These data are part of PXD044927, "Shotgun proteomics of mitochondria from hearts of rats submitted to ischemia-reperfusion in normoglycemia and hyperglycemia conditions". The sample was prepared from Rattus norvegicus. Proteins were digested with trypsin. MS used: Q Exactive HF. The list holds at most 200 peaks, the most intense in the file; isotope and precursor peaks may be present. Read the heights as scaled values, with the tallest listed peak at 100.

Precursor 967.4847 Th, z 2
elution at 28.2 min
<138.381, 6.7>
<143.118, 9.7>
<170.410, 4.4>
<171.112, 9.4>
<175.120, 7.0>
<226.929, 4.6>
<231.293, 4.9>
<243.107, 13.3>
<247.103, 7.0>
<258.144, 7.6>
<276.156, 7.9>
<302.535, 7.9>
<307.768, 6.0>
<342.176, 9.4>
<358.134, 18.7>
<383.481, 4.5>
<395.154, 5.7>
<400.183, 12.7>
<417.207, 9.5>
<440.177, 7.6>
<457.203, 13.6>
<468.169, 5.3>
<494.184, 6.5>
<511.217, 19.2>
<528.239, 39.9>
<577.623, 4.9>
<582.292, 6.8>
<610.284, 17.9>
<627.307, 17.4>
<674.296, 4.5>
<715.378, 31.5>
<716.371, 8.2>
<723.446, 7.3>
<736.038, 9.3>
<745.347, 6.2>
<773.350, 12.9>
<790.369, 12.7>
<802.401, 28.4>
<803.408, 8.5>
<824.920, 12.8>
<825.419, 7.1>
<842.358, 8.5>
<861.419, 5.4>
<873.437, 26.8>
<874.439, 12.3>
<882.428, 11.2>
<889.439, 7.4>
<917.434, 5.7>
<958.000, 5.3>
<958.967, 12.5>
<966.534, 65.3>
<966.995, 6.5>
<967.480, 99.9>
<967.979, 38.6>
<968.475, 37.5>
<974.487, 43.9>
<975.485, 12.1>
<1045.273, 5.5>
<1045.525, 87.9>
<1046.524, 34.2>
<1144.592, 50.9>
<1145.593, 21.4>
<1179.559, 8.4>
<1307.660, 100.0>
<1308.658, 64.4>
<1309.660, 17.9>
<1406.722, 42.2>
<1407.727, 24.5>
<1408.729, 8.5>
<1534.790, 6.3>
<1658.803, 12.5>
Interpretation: AVDNQVYVATASPARDEK, very high, 99%
Modifications: none; Precursor mass error: +0.4 ppm; Intensity explained: 82%; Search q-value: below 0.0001; From protein: Omega-amidase NIT2 (Nit2, Q497B0); Observed mass: 1932.955 Da; Order taken from the database: A1-V2, P13-D16, E17-K18
Fragment ions:
143.118  a2
171.112  b2
243.107  int. NQ
258.144  a3
276.156  y2
342.176  int. NQV
358.134  int. DNQ
400.183  b4
457.203  int. VDNQ
511.217  b5-NH3
528.239  b5
610.284  b6-NH3
627.307  b6
715.378  y6
773.350  b7-NH3
790.369  b7
802.401  y7
803.408  y7 isotope
824.920  y15 2+
825.419  y15 2+ isotope
873.437  y8
874.439  y8 isotope
882.428  y16 2+
889.439  b8
958.967  prec-NH3 2+
967.480  prec 2+
967.979  prec 2+ isotope
968.475  prec 2+ 2nd isotope
974.487  y9
975.485  y9 isotope
1045.525  y10
1046.524  y10 isotope
1144.592  y11
1145.593  y11 isotope
1307.660  y12
1308.658  y12 isotope
1309.660  y12 2nd isotope
1406.722  y13
1407.727  y13 isotope
1408.729  y13 2nd isotope
1534.790  y14
1658.803  b16